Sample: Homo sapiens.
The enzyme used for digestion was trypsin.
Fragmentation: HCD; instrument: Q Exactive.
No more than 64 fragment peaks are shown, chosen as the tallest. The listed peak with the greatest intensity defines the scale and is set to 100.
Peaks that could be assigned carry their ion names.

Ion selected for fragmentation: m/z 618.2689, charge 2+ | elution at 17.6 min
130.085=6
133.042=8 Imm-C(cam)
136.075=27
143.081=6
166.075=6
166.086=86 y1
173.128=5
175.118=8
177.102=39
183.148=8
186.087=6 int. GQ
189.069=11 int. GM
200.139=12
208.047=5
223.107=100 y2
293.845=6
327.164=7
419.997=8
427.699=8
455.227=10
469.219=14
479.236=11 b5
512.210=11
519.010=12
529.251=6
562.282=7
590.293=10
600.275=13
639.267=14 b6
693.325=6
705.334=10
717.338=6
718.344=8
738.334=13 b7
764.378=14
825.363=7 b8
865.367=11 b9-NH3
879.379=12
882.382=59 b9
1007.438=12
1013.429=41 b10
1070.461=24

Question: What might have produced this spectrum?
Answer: {"VGQGHC[Carbamidomethyl]VSGMGF": 0.99}

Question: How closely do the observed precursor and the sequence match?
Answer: The calculated value is m/z 618.2684, and the resulting error is +0.8 ppm.

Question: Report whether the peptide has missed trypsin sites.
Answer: The peptide contains none.

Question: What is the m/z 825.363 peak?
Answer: The peak at m/z 825.363 comes from b8, that is, the first 8 residues (VGQGHCVS), charge 1+.

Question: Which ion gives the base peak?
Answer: The peak at m/z 223.107 is the ion y2, which here means the last 2 residues (GF), charge 1+.